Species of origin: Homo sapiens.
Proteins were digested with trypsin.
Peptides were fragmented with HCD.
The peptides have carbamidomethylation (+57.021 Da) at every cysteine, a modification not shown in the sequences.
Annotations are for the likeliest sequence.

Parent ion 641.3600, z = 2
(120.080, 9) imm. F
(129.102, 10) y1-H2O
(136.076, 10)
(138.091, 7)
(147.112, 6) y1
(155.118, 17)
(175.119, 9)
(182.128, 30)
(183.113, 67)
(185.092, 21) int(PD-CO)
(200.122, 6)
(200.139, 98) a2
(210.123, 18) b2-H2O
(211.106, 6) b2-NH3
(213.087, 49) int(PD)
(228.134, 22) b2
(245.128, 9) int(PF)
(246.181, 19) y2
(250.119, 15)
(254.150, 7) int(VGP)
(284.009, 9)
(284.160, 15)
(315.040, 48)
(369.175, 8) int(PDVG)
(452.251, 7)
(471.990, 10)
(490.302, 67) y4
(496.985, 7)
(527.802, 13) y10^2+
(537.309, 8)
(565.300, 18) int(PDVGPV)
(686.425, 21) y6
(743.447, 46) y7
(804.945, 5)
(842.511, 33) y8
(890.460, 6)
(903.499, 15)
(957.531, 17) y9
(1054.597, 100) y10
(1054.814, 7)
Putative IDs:
* QVPDVGPVPFVK (strong)
Backbone bonds with an ion: 8 of 11 | Protein's organism: Homo sapiens | Precursor neutral mass: 1280.705 Da | Order not fixed by the main ion series: Q1-V2, P7-V8, P9-F10